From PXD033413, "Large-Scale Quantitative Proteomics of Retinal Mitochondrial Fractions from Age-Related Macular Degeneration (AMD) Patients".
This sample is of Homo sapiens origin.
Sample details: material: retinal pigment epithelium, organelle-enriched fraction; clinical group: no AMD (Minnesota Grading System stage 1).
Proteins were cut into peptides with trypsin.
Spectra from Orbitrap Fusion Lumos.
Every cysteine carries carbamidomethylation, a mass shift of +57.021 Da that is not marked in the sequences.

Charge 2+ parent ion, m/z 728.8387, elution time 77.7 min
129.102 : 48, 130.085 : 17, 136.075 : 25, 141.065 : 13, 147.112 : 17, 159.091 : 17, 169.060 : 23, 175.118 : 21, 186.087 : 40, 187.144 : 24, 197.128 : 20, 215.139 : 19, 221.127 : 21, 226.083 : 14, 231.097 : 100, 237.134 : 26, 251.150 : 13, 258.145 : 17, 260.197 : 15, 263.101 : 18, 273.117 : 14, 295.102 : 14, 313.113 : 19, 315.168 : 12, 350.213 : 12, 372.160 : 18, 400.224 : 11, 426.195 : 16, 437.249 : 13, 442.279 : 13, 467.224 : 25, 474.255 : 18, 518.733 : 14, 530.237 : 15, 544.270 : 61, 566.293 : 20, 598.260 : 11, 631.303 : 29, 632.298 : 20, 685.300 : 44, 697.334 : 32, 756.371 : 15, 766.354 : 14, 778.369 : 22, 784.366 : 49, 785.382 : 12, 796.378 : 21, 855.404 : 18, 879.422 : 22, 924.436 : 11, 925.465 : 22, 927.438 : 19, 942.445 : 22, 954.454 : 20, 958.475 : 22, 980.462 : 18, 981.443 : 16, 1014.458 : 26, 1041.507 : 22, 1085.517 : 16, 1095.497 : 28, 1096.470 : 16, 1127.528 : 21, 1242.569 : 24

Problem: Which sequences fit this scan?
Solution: ANSGLSMESIHVPD (0.99)

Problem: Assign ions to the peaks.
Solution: 169.06 b(2)-NH3 | 186.09 b(2) | 231.10 y(2) | 258.15 internal SGL | 273.12 b(3) | 313.11 b(4)-NH3 | 426.20 b(5)-NH3 | 437.25 internal SIHV | 467.22 y(4) | 778.37 y(7)-H2O | 796.38 y(7) | 927.44 y(8) | 1014.46 y(9) | 1127.53 b(11)

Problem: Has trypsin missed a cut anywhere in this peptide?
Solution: No missed cleavages.

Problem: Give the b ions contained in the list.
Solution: b2, b3 and b11.

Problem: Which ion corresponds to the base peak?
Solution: The signal at m/z 231.097 corresponds to y(2), namely the last 2 residues (PD), charge 1+.